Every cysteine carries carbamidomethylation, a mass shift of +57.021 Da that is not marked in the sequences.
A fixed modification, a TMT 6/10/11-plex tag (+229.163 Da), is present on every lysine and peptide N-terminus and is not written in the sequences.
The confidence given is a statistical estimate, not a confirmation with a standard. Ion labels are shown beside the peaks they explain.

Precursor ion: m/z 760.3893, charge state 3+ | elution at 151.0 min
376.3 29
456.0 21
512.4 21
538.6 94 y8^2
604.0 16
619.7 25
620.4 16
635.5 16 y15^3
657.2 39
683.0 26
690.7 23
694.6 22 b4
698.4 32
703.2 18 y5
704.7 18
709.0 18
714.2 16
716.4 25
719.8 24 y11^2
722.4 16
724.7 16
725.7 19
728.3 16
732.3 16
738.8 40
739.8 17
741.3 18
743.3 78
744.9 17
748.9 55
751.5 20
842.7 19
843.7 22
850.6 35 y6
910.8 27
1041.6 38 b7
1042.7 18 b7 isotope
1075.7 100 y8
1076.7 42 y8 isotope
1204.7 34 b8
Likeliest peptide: FSETFSLYPQFMFHLR [90%]
Modifications: only the fixed ones; Molecular formula: C107[13C]4H156N23[15N]O26S; Calculated mass: 2278.1448 Da; Error: +0.6 ppm; Cleavages seen: 7 of 15; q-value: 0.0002; Protein's organism: Homo sapiens

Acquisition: Species sampled: Homo sapiens. Experimental condition: material: cells; health: high grade serous ovarian cancer; extract: acetyl-lysine peptide enrichment (acetylome); multiplexed conditions: cell line pairs (platinum-sensitive and resistant), carboplatin 8 h, 24 h or vehicle, plus bridge channel. Protein digestion was performed with trypsin. Acquisition details: instrument Orbitrap Fusion, fragmentation CID. Fragments were measured at unit resolution, so match them within 0.5 m/z.